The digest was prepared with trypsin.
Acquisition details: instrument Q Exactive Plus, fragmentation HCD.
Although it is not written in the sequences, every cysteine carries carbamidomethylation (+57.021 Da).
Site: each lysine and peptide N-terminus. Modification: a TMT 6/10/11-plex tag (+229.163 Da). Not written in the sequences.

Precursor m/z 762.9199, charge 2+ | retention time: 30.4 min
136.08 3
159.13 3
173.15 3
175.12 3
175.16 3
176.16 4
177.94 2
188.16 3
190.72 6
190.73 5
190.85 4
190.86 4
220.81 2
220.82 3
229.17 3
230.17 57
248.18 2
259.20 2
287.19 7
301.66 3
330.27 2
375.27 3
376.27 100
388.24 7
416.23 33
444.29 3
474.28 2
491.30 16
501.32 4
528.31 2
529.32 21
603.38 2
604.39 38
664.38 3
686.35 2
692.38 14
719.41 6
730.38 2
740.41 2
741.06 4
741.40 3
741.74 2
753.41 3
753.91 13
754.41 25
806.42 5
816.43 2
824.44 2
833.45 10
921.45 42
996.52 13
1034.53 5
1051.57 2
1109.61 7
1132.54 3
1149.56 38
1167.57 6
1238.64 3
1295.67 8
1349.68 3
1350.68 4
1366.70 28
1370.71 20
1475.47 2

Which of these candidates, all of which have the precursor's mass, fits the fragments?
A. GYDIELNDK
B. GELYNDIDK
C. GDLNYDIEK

B
Matched ions (b and y): 6 for A, 16 for B and 4 for C.

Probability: 99%
Marked peaks: 376.27 = y1 +K, 491.30 = y2 +D, 604.39 = y3 +I, 719.41 = y4 +D, 833.45 = y5 +N, 996.52 = y6 +Y, 1109.61 = y7 +L, 1238.64 = y8 +E, 287.19 = b1 +G, 416.23 = b2 +E, 529.32 = b3 +L, 692.38 = b4 +Y, 806.42 = b5 +N, 921.45 = b6 +D, 1034.53 = b7 +I, 1149.56 = b8 +D, 474.28 = y2-NH3, 816.43 = y5-NH3, 1132.54 = b8-NH3, 259.20 = a1, 388.24 = a2, 501.32 = a3, 664.38 = a4, 753.91 = p-H2O^2, 754.41 = p-NH3^2, 136.08 = immonium Y, 230.17 = whole tag